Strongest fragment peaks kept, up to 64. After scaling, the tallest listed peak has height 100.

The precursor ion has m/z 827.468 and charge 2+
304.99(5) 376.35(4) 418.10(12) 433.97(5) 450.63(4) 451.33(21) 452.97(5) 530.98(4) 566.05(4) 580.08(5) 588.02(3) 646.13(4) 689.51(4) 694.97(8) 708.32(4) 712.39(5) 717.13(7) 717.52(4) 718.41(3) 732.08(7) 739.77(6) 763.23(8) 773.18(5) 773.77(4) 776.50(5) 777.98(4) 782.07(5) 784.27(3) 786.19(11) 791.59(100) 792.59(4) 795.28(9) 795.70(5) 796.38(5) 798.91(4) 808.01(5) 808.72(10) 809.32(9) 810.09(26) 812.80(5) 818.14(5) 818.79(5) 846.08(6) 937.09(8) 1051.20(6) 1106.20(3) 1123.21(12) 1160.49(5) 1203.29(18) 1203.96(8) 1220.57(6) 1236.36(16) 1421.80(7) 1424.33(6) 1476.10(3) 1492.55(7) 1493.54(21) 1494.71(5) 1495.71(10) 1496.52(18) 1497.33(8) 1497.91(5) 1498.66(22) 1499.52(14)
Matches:
#1 [+304.2071]-ILGEEGQGDK[+304.2071] - 0.99
Elemental formula: C59[13C]14H122N14[15N]4O24
Calculated mass: 1652.9230 Da
Share of listed intensity explained: 21%
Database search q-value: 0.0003
Measured neutral mass: 1652.921 Da
Order not fixed by the main ion series: G6-G8
Fragment matches:
- 451.33: y1
- 1203.29: b9
- 1236.36: y9
- 418.10: b1
- 1123.21: y8
- 937.09: y6
- 717.13: b4
- 846.08: b5
- 433.97: y1-NH3
- 530.98: b2
- 566.05: y2
- 588.02: b3
- 1106.20: y8-NH3

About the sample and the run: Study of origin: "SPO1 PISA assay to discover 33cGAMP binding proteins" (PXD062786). The sample under study is from Bacillus phage SPO1. The sample: material: phage-infected cell lysate; extract: soluble protein after heat treatment (PISA); multiplexed conditions: buffer control, 3′3′-cGAMP 200 µM, 3′3′-cGG 200 µM; heat gradient 48–58 °C. Digestion was done with trypsin. How were the spectra acquired? On Orbitrap Eclipse, using CID. The fragment scans are low resolution (about ±0.5 m/z).